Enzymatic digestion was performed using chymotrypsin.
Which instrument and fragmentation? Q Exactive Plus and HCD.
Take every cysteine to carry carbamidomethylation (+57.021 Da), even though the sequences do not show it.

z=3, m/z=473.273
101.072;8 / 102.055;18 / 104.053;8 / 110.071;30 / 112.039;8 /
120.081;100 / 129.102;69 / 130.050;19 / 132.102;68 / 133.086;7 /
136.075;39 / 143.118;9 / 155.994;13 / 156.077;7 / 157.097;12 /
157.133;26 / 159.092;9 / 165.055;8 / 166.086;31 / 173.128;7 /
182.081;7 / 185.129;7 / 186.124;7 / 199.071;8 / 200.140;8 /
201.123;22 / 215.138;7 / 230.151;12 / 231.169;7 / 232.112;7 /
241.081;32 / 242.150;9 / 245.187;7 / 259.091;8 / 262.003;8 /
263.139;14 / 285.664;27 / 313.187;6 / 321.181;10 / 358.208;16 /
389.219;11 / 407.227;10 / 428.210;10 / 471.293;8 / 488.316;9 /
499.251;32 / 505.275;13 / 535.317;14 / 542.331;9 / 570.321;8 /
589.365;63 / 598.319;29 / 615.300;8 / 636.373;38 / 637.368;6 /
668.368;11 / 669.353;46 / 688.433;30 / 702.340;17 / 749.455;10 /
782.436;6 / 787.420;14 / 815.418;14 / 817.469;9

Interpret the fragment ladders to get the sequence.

The neutral mass calculated from the precursor m/z 473.273 and charge 3+ is 1416.797 Da.

y ladder, starting at 19.018 for water plus a proton, read from the C-terminus:
y1 132.102: +113.084 = L/I
y3 407.227: +275.125 = tentatively F + Q, or K + M(+15.99), order unknown
y4 535.317: +128.090 = K
y5 636.373: +101.056 = T
y6 749.455: +113.082 = L/I
The gap from the last y ion to the whole peptide (MH+) is 668.35, which corresponds to an open gap

The b series is read from the N-terminus and starts from a proton (1.007):
b 313.187: +312.180 = an open gap
b 428.210: +115.023 = D
b 499.251: +71.041 = A
b 598.319: +99.068 = V
b 669.353: +71.034 = A
b 782.436: +113.083 = L/I

These singly charged ions give only part of the sequence: <312.180>DAVALTK<275.125>L. L is written for L/I.

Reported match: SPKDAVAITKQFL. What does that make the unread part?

SPK accounts for the 312.180 gap (calc. 312.180).
QF accounts for the 275.125 gap (calc. 275.127).
Its calculated mass is 1416.798 Da, and the precursor gives 1416.797.

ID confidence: firm
Labelled peaks: 101.072 = imm(Q) | 120.081 = imm(F) | 132.102 = y1 | 157.097 = b3++ | 242.150 = internal AVA | 313.187 = b3 | 358.208 = internal TKQ | 389.219 = y3-H2O | 407.227 = y3 | 428.210 = b4 | 471.293 = internal ITKQ | 499.251 = b5 | 505.275 = internal TKQF | 535.317 = y4 | 570.321 = b11++ | 598.319 = b6 | 636.373 = y5 | 669.353 = b7 | 749.455 = y6 | 782.436 = b8